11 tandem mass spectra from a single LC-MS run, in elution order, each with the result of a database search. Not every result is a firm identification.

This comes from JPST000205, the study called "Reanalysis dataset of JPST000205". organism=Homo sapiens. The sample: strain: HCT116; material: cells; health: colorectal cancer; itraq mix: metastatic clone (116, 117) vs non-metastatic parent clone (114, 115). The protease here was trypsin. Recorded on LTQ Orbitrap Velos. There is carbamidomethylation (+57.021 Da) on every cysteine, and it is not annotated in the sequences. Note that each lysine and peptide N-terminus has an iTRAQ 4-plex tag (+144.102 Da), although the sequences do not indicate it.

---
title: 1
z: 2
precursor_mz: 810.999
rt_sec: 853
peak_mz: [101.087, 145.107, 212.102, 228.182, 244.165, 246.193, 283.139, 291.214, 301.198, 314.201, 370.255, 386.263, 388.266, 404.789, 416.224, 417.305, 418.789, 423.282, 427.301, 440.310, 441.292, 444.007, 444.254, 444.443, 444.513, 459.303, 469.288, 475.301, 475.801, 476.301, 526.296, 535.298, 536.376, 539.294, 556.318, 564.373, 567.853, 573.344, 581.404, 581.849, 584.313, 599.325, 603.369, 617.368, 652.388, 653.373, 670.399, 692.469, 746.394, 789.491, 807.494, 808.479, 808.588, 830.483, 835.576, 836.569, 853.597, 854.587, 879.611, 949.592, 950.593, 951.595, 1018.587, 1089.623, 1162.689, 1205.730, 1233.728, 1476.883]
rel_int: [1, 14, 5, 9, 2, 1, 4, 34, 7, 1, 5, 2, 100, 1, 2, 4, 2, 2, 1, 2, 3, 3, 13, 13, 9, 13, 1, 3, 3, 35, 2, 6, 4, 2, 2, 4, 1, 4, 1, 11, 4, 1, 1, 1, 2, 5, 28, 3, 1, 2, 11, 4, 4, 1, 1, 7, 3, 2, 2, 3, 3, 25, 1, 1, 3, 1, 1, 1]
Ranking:
#1 KFKDPNAPK	0.99
Modified residues: only the fixed ones
Monoisotopic mass: 1619.9846 Da
Order not fixed by the main ion series: none
Ions assigned: 145.107 cleaved tag; 212.102 int(PN); 283.139 int(PNA); 291.214 y1; 370.255 y2-H2O; 388.266 y2; 417.305 b1; 441.292 y3-H2O; 459.303 y3; 476.301 b4(2+); 535.298 int(FKD); 536.376 a2; 556.318 y4-NH3; 564.373 b2; 573.344 y4; 581.849 b6(2+); 599.325 int(KDPN); 617.368 b7(2+); 653.373 y5-NH3; 670.399 y5; 836.569 b3; 951.595 b4; 1162.689 b6; 1205.730 a7; 1233.728 b7

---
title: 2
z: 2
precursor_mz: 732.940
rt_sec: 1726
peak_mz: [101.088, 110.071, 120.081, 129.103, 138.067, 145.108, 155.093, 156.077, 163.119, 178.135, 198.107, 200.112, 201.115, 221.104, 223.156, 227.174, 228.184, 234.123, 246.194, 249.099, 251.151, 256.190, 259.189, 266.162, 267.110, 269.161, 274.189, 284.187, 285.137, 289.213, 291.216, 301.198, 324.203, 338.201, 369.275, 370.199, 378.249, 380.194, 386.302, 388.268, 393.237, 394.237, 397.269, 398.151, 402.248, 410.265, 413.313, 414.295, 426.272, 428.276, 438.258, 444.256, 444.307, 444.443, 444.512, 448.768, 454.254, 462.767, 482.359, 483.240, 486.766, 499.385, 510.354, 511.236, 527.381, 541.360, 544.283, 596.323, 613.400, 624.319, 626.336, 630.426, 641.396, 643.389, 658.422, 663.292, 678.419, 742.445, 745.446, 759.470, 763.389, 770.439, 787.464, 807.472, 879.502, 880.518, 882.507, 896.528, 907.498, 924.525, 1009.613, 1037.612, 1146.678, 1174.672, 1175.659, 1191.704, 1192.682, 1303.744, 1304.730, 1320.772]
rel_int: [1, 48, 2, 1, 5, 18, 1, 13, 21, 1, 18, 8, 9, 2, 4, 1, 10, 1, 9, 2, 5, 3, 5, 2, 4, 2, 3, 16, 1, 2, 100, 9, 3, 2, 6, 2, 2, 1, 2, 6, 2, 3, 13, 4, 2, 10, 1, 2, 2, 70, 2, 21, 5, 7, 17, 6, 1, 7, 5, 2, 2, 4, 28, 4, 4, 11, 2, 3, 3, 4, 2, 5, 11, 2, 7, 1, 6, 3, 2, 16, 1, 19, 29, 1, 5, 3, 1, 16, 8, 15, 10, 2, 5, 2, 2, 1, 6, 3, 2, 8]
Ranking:
#1 RILMEHIHK	0.99
Modified residues: only the fixed ones
Monoisotopic mass: 1463.8639 Da
Order not fixed by the main ion series: R1-I2
Ions assigned: 110.071 imm H; 145.108 cleaved tag; 223.156 int(HI-CO); 227.174 int(IL); 249.099 int(EH-H2O); 251.151 int(HI); 267.110 int(EH); 274.189 y1-NH3; 291.216 y1; 380.194 int(EHI); 386.302 a2; 394.237 b5(2+); 397.269 b2-NH3; 398.151 int(MEH); 410.265 y2-H2O; 414.295 b2; 428.276 y2; 454.254 b6-NH3(2+); 462.767 b6(2+); 499.385 a3; 510.354 b3-NH3; 511.236 int(LMEH); 527.381 b3; 541.360 y3; 630.426 a4; 641.396 b4-NH3; 658.422 b4; 678.419 y4; 759.470 a5; 770.439 b5-NH3; 787.464 b5; 896.528 a6; 907.498 b6-NH3; 924.525 b6; 1009.613 a7; 1037.612 b7; 1146.678 a8; 1174.672 b8

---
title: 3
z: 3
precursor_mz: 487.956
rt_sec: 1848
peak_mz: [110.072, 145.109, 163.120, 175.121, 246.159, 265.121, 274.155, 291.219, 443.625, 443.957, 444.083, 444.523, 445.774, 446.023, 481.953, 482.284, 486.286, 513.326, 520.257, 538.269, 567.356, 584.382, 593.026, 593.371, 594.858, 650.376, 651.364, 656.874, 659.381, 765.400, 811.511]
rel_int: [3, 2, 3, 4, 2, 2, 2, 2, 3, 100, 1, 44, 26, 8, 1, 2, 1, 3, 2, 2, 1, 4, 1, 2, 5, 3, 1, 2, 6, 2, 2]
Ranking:
#1 EYTINIHKR	0.90
Modified residues: only the fixed ones
Monoisotopic mass: 1460.8343 Da
Order not fixed by the main ion series: H7-K8
Ions assigned: 110.072 imm H; 145.109 cleaved tag; 175.121 y1; 246.159 a1; 274.155 b1; 481.953 precursor-H2O(3+); 482.284 precursor-NH3(3+); 513.326 y7(2+); 520.257 b3-H2O; 538.269 b3; 567.356 y3-NH3; 584.382 y3; 594.858 y8(2+); 765.400 b5; 811.511 y5

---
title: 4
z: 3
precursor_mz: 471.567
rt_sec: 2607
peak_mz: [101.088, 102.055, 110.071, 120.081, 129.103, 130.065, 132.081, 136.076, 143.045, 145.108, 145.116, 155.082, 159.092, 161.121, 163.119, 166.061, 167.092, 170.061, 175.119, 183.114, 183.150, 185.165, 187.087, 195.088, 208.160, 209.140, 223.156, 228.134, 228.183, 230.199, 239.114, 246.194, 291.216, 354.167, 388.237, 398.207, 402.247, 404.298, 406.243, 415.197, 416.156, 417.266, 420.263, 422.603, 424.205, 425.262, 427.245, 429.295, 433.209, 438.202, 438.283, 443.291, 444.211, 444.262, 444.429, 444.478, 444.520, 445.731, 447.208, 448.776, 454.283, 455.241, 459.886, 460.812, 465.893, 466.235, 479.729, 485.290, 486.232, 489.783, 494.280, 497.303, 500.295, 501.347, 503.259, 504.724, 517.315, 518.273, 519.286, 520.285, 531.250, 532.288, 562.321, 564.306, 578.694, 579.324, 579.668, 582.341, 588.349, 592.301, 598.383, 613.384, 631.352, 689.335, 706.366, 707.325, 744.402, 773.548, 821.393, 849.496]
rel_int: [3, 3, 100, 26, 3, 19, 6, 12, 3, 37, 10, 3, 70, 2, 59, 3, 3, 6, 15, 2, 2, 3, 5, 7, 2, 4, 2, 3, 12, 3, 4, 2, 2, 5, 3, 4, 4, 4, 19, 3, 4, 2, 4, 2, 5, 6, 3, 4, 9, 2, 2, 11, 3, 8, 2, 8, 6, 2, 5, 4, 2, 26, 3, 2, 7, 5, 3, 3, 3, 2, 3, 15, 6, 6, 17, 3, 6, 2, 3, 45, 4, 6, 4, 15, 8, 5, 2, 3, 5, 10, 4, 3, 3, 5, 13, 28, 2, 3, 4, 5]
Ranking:
#1 FYHDWNDK	0.99
Modified residues: only the fixed ones
Monoisotopic mass: 1411.6764 Da
Order not fixed by the main ion series: F1-Y2
Ions assigned: 110.071 imm H; 120.081 imm F; 136.076 imm Y; 159.092 imm W; 291.216 y1; 354.167 b4(2+); 406.243 y2; 416.156 int(YHD); 427.245 a2; 438.202 b5-H2O(2+); 447.208 b5(2+); 455.241 b2; 465.893 precursor-NH3(3+); 479.729 y6(2+); 503.259 y3-NH3; 520.285 y3; 564.306 a3; 592.301 b3; 689.335 y4-NH3; 706.366 y4; 707.325 b4; 821.393 y5

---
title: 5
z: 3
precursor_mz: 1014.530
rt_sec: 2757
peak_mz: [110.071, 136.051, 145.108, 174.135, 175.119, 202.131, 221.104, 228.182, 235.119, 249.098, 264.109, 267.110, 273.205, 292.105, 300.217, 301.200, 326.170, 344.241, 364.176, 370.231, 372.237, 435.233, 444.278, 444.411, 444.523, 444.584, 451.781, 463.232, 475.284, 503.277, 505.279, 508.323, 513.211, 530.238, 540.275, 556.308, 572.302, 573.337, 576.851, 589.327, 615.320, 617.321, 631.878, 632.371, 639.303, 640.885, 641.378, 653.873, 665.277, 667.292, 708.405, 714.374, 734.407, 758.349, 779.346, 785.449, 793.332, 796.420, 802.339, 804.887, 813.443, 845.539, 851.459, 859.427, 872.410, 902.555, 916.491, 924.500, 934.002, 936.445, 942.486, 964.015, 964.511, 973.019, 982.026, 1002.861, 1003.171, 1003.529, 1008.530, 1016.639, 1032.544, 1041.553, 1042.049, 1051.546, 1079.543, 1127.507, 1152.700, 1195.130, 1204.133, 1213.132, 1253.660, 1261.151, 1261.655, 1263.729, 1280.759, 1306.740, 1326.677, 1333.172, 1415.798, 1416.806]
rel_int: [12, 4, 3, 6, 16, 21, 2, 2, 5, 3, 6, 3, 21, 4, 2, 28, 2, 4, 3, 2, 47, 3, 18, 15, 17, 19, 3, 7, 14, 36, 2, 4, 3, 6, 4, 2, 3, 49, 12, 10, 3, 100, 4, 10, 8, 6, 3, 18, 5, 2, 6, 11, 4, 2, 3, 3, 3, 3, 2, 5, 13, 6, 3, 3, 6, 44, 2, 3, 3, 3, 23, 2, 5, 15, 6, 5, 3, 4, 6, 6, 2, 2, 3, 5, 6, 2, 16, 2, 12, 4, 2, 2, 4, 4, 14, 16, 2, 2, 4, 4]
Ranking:
#1 GVAMNPVEHPFGGGNH(+15.99)QHIGKPSTIR	0.95
Modified residues: oxidation on H16
Monoisotopic mass: 3040.5657 Da
Order not fixed by the main ion series: P10-N15, P22-I25
Ions assigned: 110.071 imm H; 145.108 cleaved tag; 174.135 a1; 175.119 y1; 202.131 b1; 235.119 int(HP); 249.098 int(EH-H2O); 267.110 int(EH); 273.205 a2; 301.200 b2; 326.170 int(PVE); 344.241 a3; 372.237 b3; 451.781 y7(2+); 463.232 int(PVEH); 475.284 a4; 503.277 b4; 508.323 y8(2+); 530.238 int(PFGGGN); 540.275 b9(2+); 556.308 y5-NH3; 573.337 y5; 576.851 y9(2+); 589.327 a5; 617.321 b5; 631.878 y10-H2O(2+); 632.371 y10-NH3(2+); 640.885 y10(2+); 708.405 y11-H2O(2+); 714.374 b6; 785.449 a7; 796.420 b7-NH3; 804.887 b15(2+); 813.443 b7; 845.539 y6; 872.410 b16-H2O(2+); 902.555 y7; 924.500 y16-H2O(2+); 936.445 b17-H2O(2+); 942.486 b8; 973.019 y17-H2O(2+); 982.026 y17(2+); 1008.530 precursor-H2O(3+); 1041.553 y18-H2O(2+); 1042.049 y18-NH3(2+); 1051.546 a9; 1079.543 b9; 1152.700 y9; 1204.133 y21-H2O(2+); 1213.132 y21(2+); 1261.151 y22-H2O(2+); 1261.655 y22-NH3(2+); 1263.729 y10-NH3; 1280.759 y10; 1326.677 y23-H2O(2+); 1415.798 y11-H2O; 1416.806 y11-H2O 13C

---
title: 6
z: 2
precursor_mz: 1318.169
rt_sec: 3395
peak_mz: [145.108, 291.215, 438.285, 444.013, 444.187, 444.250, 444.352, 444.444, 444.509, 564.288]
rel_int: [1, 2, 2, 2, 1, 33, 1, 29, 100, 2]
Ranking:
#1 ASFNHFDKDHGGALGPEEFK	0.60
Ions assigned: 145.108 cleaved tag; 291.215 y1; 438.285 y2; 564.288 b4

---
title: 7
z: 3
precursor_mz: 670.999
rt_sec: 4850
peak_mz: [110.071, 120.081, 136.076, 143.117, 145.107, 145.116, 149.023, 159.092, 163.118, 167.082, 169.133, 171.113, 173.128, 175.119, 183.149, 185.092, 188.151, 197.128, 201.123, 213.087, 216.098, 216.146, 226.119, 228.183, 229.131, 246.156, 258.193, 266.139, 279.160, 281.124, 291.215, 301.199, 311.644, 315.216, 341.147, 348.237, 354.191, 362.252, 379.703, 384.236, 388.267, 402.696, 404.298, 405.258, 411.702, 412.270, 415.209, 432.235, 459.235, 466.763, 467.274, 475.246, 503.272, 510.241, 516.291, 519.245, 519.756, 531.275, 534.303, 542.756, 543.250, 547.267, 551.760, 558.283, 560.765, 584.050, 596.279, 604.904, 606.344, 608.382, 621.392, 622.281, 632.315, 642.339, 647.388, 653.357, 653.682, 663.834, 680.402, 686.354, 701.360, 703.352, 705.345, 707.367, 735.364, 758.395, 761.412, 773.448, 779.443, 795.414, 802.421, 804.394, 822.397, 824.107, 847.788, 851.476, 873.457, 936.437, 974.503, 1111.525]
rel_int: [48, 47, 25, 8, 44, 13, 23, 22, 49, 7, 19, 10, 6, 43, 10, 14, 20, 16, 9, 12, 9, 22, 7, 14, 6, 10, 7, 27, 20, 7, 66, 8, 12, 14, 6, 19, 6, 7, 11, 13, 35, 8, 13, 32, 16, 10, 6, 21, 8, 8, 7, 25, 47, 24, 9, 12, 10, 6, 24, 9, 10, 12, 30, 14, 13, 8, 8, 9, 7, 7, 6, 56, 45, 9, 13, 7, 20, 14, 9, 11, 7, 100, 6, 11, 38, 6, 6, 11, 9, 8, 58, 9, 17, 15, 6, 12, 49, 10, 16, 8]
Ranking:
#1 AVCM(+15.99)LSNTTAVAEAWAR	0.99
Modified residues: oxidation on M4
Monoisotopic mass: 2009.9785 Da
Order not fixed by the main ion series: none
Ions assigned: 159.092 imm W; 175.119 y1; 188.151 a1; 216.146 b1; 229.131 y2-NH3; 246.156 y2; 315.216 b2; 415.209 y3-NH3; 432.235 y3; 475.246 b3; 503.272 y4; 558.283 b4-CH4SO; 622.281 b4; 632.315 y5; 686.354 y13-H2O(2+); 703.352 y6; 707.367 a5; 735.364 b5; 758.395 b6-CH4SO; 802.421 y7; 804.394 b6-H2O; 822.397 b6; 873.457 y8; 936.437 b7; 974.503 y9

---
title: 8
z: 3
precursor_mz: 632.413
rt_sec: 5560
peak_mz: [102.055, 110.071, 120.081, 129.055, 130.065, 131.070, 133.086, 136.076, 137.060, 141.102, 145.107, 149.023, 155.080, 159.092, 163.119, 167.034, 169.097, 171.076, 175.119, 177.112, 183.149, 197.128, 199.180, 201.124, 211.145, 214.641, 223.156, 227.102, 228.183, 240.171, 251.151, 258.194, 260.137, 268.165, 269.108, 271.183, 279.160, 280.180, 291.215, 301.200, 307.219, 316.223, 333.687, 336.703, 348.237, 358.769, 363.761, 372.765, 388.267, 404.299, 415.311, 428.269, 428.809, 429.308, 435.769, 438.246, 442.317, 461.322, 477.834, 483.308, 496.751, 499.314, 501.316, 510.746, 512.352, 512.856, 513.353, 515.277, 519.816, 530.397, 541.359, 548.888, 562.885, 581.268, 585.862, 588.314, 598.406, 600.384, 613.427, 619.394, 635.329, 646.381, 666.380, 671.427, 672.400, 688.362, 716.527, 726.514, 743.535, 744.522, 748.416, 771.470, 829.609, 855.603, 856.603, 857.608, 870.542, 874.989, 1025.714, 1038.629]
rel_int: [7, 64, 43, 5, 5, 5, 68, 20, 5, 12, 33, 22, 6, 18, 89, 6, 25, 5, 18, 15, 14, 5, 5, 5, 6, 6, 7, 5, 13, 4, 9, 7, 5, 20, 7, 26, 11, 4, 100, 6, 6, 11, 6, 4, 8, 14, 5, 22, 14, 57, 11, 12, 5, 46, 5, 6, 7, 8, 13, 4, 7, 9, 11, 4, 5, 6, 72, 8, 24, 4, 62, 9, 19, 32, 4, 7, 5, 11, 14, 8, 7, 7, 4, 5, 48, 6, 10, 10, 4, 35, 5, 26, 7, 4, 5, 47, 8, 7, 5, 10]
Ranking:
#1 KLTLLPAVVMHLK	0.99
Modified residues: only the fixed ones
Monoisotopic mass: 1894.2167 Da
Order not fixed by the main ion series: K1-L2
Ions assigned: 110.071 imm H; 141.102 int(PA-CO); 169.097 int(PA); 183.149 int(LP-CO); 211.145 int(LP); 223.156 int(HL-CO); 251.151 int(HL); 268.165 int(PAV); 269.108 int(MH); 271.183 y3(2+); 291.215 y1; 307.219 b3-H2O(2+); 316.223 b3(2+); 336.703 y4(2+); 363.761 b4-H2O(2+); 372.765 b4(2+); 404.299 y2; 429.308 b5(2+); 435.769 y6(2+); 477.834 b6(2+); 513.353 b7(2+); 519.816 y8(2+); 530.397 b2; 541.359 y3; 562.885 b8(2+); 613.427 b3-H2O; 672.400 y4; 716.527 a4; 726.514 b4-H2O; 744.522 b4; 771.470 y5; 829.609 a5; 857.608 b5; 870.542 y6; 1038.629 y8

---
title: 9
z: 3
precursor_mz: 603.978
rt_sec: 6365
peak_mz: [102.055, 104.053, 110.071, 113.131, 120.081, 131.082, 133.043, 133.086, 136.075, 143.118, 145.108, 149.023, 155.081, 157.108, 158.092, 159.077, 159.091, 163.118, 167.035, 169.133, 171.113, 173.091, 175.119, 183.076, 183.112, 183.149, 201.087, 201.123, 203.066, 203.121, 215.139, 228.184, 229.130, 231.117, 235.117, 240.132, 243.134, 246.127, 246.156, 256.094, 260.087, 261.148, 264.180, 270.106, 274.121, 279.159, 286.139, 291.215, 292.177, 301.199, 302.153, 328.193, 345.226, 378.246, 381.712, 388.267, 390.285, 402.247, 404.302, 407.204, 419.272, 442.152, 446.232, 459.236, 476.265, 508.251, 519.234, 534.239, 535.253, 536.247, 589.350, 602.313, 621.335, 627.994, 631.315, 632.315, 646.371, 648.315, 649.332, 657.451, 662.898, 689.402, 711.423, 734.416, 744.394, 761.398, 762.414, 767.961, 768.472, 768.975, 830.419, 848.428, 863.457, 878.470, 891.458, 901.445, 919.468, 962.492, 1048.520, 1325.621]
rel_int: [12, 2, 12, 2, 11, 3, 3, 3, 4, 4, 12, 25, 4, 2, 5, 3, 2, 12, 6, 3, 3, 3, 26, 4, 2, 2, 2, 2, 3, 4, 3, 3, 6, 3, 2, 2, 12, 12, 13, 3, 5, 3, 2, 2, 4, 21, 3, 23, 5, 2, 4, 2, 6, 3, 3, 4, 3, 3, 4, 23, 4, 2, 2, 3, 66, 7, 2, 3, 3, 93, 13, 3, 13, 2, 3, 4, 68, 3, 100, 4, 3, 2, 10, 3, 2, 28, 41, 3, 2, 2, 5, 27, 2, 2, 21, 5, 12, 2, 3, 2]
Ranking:
#1 FDEILEASDGIMVAR	0.99
Modified residues: only the fixed ones
Monoisotopic mass: 1808.9100 Da
Order not fixed by the main ion series: none
Ions assigned: 102.055 imm E; 104.053 imm M; 120.081 imm F; 131.082 int(AS-CO); 143.118 int(GI-CO); 145.108 cleaved tag; 157.108 y1-H2O; 158.092 y1-NH3; 159.077 int(AS); 171.113 int(GI); 173.091 int(EA-CO); 175.119 y1; 183.076 int(EA-H2O); 201.087 int(EA); 203.066 int(SD); 203.121 int(MV-CO); 215.139 int(EI-CO); 229.130 y2-NH3; 231.117 int(MV); 243.134 int(EI); 246.156 y2; 260.087 int(SDG); 264.180 a1; 286.139 int(DGI); 292.177 b1; 302.153 int(GIM); 345.226 y3; 407.204 b2; 459.236 y4-NH3; 476.265 y4; 508.251 a3; 536.247 b3; 589.350 y5; 621.335 a4; 631.315 b4-H2O; 646.371 y6; 649.332 b4; 734.416 a5; 761.398 y7; 762.414 b5; 830.419 y8-H2O; 848.428 y8; 891.458 b6; 919.468 y9; 962.492 b7

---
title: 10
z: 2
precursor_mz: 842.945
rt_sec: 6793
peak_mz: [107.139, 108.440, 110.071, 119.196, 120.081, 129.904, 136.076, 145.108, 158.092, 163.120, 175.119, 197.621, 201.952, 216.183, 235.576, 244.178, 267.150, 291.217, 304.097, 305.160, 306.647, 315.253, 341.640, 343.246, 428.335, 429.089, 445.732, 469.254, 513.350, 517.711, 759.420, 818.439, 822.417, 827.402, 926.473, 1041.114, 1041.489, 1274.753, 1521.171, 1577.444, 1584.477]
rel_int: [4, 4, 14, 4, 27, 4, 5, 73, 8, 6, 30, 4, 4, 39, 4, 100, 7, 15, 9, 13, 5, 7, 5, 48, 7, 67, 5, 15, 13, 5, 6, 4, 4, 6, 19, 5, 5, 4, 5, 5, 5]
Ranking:
#1 VVIGMDVAASEFFR	0.99
Modified residues: only the fixed ones
Monoisotopic mass: 1683.8776 Da
Order not fixed by the main ion series: I3-G4, A8-E11
Ions assigned: 120.081 imm F; 145.108 cleaved tag; 158.092 y1-NH3; 175.119 y1; 216.183 a1; 244.178 b1; 304.097 int(GMD); 305.160 y2-NH3; 315.253 a2; 343.246 b2; 428.335 a3; 469.254 y3; 513.350 b4; 759.420 b6; 827.402 y7; 926.473 y8; 1041.489 y9

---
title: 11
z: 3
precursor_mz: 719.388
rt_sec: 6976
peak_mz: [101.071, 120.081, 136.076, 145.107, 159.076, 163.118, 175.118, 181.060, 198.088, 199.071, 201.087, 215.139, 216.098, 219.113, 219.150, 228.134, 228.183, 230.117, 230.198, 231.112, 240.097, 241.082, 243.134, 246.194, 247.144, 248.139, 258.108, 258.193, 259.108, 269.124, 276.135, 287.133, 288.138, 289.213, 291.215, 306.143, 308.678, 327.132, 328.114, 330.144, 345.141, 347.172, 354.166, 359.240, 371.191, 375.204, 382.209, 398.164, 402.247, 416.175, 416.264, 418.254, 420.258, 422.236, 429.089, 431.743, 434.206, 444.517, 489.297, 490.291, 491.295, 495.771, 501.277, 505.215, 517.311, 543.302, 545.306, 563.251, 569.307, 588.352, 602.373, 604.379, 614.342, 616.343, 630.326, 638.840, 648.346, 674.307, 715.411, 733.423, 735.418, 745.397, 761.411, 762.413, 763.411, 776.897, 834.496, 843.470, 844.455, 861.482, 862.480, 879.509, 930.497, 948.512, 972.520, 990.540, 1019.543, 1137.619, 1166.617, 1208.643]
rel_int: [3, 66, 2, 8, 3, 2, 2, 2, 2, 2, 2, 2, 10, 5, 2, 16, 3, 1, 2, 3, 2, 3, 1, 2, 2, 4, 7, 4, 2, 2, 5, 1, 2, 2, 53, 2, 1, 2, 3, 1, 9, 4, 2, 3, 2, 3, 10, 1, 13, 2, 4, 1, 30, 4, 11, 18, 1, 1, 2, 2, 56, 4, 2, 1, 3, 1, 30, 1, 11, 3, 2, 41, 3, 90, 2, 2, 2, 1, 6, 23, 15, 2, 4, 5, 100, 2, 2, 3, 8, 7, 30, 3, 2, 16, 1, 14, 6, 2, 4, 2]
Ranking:
#1 ITGEAFVQFASQELAEK	0.99
Modified residues: only the fixed ones
Monoisotopic mass: 2155.1405 Da
Order not fixed by the main ion series: none
Ions assigned: 101.071 imm Q; 120.081 imm F; 159.076 int(TG); 198.088 int(SQ-H2O); 201.087 int(EA); 215.139 int(EL-CO); 216.098 int(SQ); 219.113 int(AF); 219.150 int(FV-CO); 228.134 int(VQ); 230.198 a1; 240.097 int(QE-H2O); 243.134 int(EL); 247.144 int(FV); 248.139 int(QF-CO); 258.108 int(QE); 258.193 b1; 269.124 int(ASQ-H2O); 276.135 int(QF); 287.133 int(ASQ); 291.215 y1; 306.143 int(FAS); 327.132 int(SQE-H2O); 345.141 int(SQE); 347.172 int(QFA); 359.240 b2; 371.191 int(QEL); 375.204 int(FVQ); 402.247 y2-H2O; 416.175 int(ASQE); 416.264 b3; 420.258 y2; 422.236 y6-H2O(2+); 434.206 int(QFAS); 491.295 y3; 501.277 y8-H2O(2+); 517.311 a4; 545.306 b4; 588.352 a5; 604.379 y4; 616.343 b5; 638.840 y10-H2O(2+); 715.411 y5-H2O; 733.423 y5; 735.418 a6; 745.397 b6-H2O; 763.411 b6; 843.470 y6-H2O; 861.482 y6; 862.480 b7; 930.497 y7-H2O; 948.512 y7; 972.520 b8-H2O; 990.540 b8; 1019.543 y8; 1166.617 y9; 1208.643 b10